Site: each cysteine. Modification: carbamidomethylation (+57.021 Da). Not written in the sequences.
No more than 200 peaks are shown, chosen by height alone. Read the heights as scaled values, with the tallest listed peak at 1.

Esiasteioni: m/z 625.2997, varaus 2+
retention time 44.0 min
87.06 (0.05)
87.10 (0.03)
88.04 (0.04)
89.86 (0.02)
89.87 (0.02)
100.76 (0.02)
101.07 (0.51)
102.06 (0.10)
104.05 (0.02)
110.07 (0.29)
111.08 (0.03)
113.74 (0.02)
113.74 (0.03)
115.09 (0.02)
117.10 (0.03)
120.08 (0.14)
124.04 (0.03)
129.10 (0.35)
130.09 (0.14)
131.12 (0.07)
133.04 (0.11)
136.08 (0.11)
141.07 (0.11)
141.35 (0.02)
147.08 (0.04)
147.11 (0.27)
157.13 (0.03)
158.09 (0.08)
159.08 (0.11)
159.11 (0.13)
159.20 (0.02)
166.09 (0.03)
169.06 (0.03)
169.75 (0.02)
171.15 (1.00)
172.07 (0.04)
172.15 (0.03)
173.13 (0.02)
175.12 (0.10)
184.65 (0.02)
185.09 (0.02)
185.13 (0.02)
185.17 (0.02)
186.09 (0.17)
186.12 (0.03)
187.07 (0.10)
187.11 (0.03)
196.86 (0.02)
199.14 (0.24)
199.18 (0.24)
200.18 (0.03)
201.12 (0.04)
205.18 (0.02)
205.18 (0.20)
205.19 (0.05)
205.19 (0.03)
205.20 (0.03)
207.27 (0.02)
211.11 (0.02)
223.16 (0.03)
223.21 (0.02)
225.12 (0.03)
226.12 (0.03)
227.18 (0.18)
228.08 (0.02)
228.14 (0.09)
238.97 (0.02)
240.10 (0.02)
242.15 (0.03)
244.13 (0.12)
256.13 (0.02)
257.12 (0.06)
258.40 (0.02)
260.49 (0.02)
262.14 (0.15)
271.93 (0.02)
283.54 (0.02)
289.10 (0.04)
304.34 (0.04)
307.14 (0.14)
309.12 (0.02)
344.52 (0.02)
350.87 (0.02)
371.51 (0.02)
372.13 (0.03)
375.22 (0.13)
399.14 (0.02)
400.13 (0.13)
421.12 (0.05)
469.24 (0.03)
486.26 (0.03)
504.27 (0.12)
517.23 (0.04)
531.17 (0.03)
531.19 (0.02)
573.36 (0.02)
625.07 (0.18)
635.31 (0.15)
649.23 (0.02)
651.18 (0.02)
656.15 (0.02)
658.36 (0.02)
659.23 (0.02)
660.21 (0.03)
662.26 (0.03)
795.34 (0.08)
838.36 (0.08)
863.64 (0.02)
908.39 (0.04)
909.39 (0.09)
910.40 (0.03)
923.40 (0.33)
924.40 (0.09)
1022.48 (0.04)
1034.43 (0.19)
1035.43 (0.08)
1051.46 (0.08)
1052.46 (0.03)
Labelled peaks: [(147.11, "y1 +K"), (262.14, "y2 +D"), (375.22, "y3 +L"), (504.27, "y4 +E"), (635.31, "y5 +M"), (795.34, "y6 +C"), (923.40, "y8 +GA"), (1051.46, "y9 +Q"), (199.14, "b2 +VV"), (129.10, "y1-H2O"), (130.09, "y1-NH3"), (244.13, "y2-H2O"), (486.26, "y4-H2O"), (1034.43, "y9-NH3"), (517.23, "y9-H2O 2+"), (171.15, "a2"), (257.12, "internal-QGA"), (289.10, "internal-GAC"), (421.12, "internal-CME"), (88.04, "Imm-D"), (101.07, "Imm-Q"), (102.06, "Imm-E"), (104.05, "Imm-M"), (133.04, "Imm-C(cam)"), (172.15, "a2 isotope"), (924.40, "y8 isotope"), (1035.43, "y9-NH3 isotope"), (1052.46, "y9 isotope")]
Candidate: VVQGACMELDK
Estimated probability: 0.99
PTMs: only the fixed ones
Monoisotopic mass: 1248.5842 Da
Precursor mass error: +0.5 ppm
Bond coverage: 8 of 10
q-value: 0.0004

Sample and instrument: Proteolytic enzyme: trypsin. Measured on Q Exactive.